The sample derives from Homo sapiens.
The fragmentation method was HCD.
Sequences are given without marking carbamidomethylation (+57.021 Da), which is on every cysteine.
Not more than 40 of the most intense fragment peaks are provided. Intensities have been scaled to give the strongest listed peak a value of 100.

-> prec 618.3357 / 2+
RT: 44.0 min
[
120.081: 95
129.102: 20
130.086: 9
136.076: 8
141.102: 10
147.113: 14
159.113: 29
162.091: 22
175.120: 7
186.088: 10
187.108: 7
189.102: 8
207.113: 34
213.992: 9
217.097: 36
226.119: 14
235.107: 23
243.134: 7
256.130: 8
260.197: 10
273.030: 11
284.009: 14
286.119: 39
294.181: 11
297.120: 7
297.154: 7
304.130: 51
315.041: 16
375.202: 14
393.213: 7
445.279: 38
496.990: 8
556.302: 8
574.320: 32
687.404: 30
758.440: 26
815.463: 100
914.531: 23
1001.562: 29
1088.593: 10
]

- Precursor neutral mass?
  The neutral mass is 1234.657 Da, from (m/z − 1.00728) × 2.

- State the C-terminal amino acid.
  The residue is lysine (K).

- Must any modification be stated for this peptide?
  No, there is none to report.

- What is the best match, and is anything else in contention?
  FSSVGALEGQLK
Confidence in the match: 0.99

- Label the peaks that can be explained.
  147.113 = y1 +K | 260.197 = y2 +L | 445.279 = y4 +GQ | 574.320 = y5 +E | 687.404 = y6 +L | 758.440 = y7 +A | 815.463 = y8 +G | 914.531 = y9 +V | 1001.562 = y10 +S | 1088.593 = y11 +S | 235.107 = b2 +FS | 129.102 = y1-18 | 130.086 = y1-17 | 217.097 = b2-18 | 304.130 = b3-18 | 207.113 = a2 | 159.113 = SV-28 internal | 186.088 = GQ internal | 187.108 = SV internal | 243.134 = LE internal | 120.081 = imm. F

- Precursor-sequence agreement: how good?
  That is an error of +0.9 ppm, since the calculated m/z is 618.3352.

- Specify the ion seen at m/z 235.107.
  The m/z 235.107 peak is b2, meaning the first 2 residues (FS), charge 1+.

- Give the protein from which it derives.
  Cathepsin K (CTSK, P43235), residues 142 to 153.

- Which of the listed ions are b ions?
  b2.